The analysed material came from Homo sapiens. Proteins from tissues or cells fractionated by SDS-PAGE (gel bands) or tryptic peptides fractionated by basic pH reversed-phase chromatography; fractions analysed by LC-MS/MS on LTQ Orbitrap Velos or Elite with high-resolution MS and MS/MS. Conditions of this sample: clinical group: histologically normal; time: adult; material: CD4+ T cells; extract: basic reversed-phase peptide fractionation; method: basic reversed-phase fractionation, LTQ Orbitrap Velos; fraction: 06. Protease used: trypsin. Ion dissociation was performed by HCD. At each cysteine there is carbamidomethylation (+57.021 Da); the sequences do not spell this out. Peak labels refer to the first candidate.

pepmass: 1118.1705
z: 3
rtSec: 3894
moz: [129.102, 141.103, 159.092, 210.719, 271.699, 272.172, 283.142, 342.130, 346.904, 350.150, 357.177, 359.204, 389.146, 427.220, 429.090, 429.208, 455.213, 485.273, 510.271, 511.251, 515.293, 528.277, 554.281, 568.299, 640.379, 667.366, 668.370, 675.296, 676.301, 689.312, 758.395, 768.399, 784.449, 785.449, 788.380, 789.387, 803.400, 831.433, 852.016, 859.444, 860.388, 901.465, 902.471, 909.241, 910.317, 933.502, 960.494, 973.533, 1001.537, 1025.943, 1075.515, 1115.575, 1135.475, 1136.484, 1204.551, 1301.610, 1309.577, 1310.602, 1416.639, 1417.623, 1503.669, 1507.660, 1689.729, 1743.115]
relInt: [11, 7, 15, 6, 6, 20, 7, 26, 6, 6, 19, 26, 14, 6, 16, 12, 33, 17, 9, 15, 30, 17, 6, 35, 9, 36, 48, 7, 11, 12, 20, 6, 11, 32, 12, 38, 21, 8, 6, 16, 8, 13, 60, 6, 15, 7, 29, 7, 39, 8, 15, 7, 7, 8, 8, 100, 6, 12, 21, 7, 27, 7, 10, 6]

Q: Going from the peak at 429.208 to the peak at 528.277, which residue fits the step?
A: Gap of 99.069 observed, consistent with residue mass 99.068 for valine (V).

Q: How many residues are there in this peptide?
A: Peptide length = 29 residues.

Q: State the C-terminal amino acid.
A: R = arginine.

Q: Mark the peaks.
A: {"y2": 272.172, "y3": 359.204, "y5": 515.293, "y7": 758.395, "y8": 859.444, "y9": 960.494, "y10": 1075.515, "y11": 1204.551, "y12": 1301.610, "y13": 1416.639, "y14": 1503.669, "b3": 429.208, "b4": 528.277, "b2-NH3": 283.142, "b4-H2O": 510.271, "b4-NH3": 511.251, "b7-NH3": 860.388, "internal-DPE": 342.130, "internal-QEV": 357.177, "internal-CDL": 389.146, "Imm-W": 159.092}

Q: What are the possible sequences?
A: [+43.0058]-KQEVPHDGPMCDLLWSDPEDTTGWGVSPR (near certain, 99%)